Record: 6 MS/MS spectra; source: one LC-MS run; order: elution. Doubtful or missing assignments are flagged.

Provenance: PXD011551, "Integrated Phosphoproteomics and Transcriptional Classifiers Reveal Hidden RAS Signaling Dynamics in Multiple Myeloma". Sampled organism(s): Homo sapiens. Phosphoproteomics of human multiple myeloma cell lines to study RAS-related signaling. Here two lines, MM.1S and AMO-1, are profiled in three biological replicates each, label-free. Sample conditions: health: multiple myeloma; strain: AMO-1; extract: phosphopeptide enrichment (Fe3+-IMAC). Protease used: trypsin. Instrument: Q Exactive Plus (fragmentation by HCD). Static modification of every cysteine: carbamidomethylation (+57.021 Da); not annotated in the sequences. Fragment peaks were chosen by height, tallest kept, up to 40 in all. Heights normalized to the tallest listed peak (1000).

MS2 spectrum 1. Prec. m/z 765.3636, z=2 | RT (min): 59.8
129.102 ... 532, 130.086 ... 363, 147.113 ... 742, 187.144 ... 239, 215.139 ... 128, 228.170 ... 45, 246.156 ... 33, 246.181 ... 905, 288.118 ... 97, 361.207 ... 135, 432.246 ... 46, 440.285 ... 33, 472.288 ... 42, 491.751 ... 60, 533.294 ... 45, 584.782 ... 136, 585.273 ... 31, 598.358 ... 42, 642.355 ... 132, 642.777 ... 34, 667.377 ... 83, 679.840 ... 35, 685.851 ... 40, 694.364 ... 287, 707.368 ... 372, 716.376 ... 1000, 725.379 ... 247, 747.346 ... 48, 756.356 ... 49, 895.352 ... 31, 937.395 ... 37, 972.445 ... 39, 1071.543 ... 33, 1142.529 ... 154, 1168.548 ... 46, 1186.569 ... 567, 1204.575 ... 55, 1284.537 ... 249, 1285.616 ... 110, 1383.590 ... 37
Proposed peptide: TLTRTS(ph)QETADVK
Confidence: medium
Next best: TLTRT(ph)SQETADVK (very low)
Assigned peaks for the first candidate:
y1-H2O 129.102
y1-NH3 130.086
y1 147.113
a2 187.144
b2 215.139
y2-H2O 228.170
y2 246.181
internal TAD 288.118
y3 361.207
y4 432.246
b4 472.288
y5 533.294
b6-H3PO4 642.355
b11^2 642.777
parent-H3PO4^2 716.376
parent-H2O^2 756.356
b10-H3PO4 1071.543
b11-H3PO4 1186.569
b11 1284.537

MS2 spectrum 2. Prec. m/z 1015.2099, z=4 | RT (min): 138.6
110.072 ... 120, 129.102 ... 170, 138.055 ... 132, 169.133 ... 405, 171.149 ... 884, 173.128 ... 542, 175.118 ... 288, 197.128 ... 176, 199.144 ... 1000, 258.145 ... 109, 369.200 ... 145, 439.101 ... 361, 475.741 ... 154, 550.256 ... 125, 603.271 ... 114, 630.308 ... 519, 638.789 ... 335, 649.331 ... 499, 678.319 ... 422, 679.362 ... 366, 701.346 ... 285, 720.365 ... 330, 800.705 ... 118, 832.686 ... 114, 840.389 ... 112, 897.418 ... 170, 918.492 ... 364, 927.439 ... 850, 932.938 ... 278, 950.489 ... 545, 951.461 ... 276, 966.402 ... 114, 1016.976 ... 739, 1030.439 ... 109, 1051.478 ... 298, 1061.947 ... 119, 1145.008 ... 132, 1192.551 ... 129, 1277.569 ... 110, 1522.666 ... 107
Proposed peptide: VVAPVESHVPESNQAQGES(ph)PAANEGTTVQHPEAPQEEK
Confidence: fairly high
Next best: VVAPVESHVPES(ph)NQAQGESPAANEGTTVQHPEAPQEEK (very low)
Assigned peaks for the first candidate:
immonium H 110.072
y1-H2O 129.102
internal PV-CO 169.133
a2 171.149
internal PV 197.128
b2 199.144
y2-H2O 258.145
internal PVESH 550.256
y5 630.308
internal PVESHV 649.331
y19^3 678.319
y6 701.346
y15^2 840.389
y16^2 897.418
b9 918.492
y8 927.439
y17^2 932.938
y19^2 1016.976
y20-H3PO4^2 1051.478
y10 1192.551

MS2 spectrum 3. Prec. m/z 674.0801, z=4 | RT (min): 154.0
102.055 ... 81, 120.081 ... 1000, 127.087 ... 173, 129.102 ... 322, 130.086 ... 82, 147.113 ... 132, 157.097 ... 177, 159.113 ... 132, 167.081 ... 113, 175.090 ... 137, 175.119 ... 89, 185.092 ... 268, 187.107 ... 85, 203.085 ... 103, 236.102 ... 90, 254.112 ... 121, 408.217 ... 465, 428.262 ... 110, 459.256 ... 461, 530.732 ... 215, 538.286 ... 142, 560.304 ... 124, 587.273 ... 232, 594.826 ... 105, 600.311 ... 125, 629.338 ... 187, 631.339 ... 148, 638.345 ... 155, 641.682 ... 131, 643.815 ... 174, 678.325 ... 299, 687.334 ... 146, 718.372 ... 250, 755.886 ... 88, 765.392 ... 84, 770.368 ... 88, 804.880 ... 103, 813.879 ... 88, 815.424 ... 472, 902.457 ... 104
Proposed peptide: SVSTRS(ph)PHQLLSPSSFSPSATPSQK
Confidence: low
Next best: SVS(ph)TRSPHQLLSPSSFSPSATPSQK (very low); SVST(ph)RSPHQLLSPSSFSPSATPSQK (very low)
Assigned peaks for the first candidate:
immonium F 120.081
y1-H2O 129.102
y1-NH3 130.086
y1 147.113
internal SP-CO 157.097
a2 159.113
internal SP-H2O 167.081
internal SP 185.092
b2 187.107
y8^2 408.217
y4 459.256
b9^2 530.732
b10-H3PO4^2 538.286
y5 560.304
b10^2 587.273
b11-H3PO4^2 594.826
b6-H3PO4 600.311
y6 631.339
b12-H3PO4^2 638.345
b11^2 643.815
b12-H2O^2 678.325
b12^2 687.334
y7 718.372
b14-H2O^2 770.368
b15-H2O^2 813.879
y8 815.424
y9 902.457

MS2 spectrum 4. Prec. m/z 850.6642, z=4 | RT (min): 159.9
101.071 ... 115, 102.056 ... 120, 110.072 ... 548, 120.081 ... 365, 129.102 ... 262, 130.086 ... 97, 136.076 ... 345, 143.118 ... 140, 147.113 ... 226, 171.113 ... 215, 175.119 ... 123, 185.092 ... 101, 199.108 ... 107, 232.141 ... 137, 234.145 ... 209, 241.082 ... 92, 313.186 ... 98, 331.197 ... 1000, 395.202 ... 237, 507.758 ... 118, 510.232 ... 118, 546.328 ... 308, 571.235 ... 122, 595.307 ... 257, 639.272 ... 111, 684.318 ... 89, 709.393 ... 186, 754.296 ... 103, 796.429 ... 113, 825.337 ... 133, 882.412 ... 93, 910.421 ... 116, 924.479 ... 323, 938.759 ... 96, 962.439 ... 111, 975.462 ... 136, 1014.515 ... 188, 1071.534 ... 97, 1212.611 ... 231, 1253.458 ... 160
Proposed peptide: GLLSNHTGSPRS(ph)PSTTYLHTPTPSEDAAIPSK
Confidence: low
Next best: GLLSNHTGS(ph)PRSPSTTYLHTPTPSEDAAIPSK (very low); GLLS(ph)NHTGSPRSPSTTYLHTPTPSEDAAIPSK (very low)
Assigned peaks for the first candidate:
immonium E 102.056
immonium H 110.072
y1-H2O 129.102
y1-NH3 130.086
immonium Y 136.076
a2 143.118
y1 147.113
b2 171.113
internal SP 185.092
internal TP 199.108
y2 234.145
y3-H2O 313.186
y3 331.197
y10^2 507.758
internal PSEDAA 571.235
b12-H3PO4^2 595.307
b26^3 938.759
b27^3 962.439
b18^2 975.462
y10 1014.515
y12 1212.611

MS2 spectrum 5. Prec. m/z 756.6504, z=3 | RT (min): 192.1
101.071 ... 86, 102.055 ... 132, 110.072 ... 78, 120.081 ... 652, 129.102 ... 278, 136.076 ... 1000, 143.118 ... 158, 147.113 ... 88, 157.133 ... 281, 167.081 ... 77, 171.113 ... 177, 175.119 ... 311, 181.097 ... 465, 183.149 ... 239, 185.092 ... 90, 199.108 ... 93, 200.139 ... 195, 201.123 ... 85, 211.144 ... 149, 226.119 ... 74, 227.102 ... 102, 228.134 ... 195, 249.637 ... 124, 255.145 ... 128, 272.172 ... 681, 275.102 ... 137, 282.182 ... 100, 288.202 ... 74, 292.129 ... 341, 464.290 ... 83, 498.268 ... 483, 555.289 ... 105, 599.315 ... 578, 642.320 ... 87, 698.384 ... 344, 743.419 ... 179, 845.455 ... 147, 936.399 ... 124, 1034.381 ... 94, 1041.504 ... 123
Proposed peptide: YQPLAS(ph)TAS(ph)DNDFVTPEPR
Confidence: low
Next best: YQPLAST(ph)AS(ph)DNDFVTPEPR (very low); YQPLAS(ph)T(ph)ASDNDFVTPEPR (very low)
Assigned peaks for the first candidate:
immonium Q 101.071
immonium E 102.055
immonium F 120.081
immonium Y 136.076
internal TP-CO 171.113
y1 175.119
internal TP-H2O 181.097
internal PL-CO 183.149
internal TP 199.108
internal VT 201.123
internal PL 211.144
internal QP 226.119
internal PE 227.102
y4^2 249.637
y2-NH3 255.145
y2 272.172
b2-NH3 275.102
internal PLA 282.182
b2 292.129
y4 498.268
b5-H2O 555.289
y5 599.315
b6-H3PO4 642.320
y6 698.384
y7 845.455

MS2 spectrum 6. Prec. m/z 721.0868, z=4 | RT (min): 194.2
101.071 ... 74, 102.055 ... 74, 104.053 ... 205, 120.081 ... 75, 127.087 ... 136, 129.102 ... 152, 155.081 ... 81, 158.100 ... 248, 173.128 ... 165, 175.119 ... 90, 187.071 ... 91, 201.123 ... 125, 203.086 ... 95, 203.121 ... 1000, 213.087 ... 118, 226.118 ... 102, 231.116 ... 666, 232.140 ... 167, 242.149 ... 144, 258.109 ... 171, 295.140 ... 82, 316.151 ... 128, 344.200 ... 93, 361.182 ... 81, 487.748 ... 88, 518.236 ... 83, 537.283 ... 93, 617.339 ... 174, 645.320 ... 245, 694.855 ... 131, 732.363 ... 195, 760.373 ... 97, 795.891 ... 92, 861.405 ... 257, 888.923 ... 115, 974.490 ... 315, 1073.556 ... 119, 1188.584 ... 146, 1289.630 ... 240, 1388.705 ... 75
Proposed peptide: MVIQGPSS(ph)PQGEAMVTDVLEDQKEGR
Confidence: medium
Next best: MVIQGPS(ph)SPQGEAMVTDVLEDQKEGR (very low)
Assigned peaks for the first candidate:
immonium Q 101.071
immonium E 102.055
immonium M 104.053
internal GP-CO 127.087
internal GP 155.081
internal VT-CO 173.128
y1 175.119
internal GE 187.071
internal VT 201.123
internal AM 203.086
a2 203.121
internal PQ 226.118
b2 231.116
y2 232.140
internal IQ 242.149
internal GEA 258.109
internal VTD 316.151
b3 344.200
y3 361.182
y8^2 487.748
y9^2 537.283
y5 617.339
y11^2 645.320
y12^2 694.855
y6 732.363
y13^2 760.373
y14^2 795.891
y7 861.405
y16^2 888.923
y8 974.490
y9 1073.556
y10 1188.584
y11 1289.630
y12 1388.705